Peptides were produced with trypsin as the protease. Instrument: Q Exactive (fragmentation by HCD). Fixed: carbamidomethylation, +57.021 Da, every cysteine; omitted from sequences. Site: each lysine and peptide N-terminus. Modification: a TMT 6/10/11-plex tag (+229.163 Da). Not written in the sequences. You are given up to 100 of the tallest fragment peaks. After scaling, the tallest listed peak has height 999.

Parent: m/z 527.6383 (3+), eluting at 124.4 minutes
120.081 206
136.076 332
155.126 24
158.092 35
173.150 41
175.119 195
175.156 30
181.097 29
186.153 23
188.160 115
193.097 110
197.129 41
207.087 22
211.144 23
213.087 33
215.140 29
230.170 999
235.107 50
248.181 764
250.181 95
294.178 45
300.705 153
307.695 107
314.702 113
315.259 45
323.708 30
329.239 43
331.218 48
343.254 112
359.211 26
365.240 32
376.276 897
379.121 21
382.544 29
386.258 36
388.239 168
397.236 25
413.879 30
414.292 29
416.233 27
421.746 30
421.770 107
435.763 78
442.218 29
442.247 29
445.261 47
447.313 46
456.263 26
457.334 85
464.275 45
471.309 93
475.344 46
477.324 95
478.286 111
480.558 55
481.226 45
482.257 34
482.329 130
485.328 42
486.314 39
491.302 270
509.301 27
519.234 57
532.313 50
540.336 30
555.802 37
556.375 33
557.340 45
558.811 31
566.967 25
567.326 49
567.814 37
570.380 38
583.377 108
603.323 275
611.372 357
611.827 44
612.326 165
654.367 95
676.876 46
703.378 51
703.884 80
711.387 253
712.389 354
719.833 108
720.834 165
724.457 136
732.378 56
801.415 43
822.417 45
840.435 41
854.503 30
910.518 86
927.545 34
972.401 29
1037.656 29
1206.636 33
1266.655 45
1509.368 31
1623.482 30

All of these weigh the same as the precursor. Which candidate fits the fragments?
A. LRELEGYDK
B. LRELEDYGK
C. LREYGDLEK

LRELEGYDK, choice A. Per candidate, the matched b and y ions number 12 for A, 8 for B and 6 for C.

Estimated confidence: 99%
Fragment matches:
immonium Y 136.076
whole tag 230.170
b2++ 250.181
b3++ 314.702
a1 315.259
b1 343.254
y1 376.276
b5++ 435.763
b6++ 464.275
b2-NH3 482.329
y2 491.302
b8++ 603.323
b3-NH3 611.372
y3 654.367
y4 711.387
b4-NH3 724.457
y5-H2O 822.417
y5 840.435
b6-NH3 910.518
b6 927.545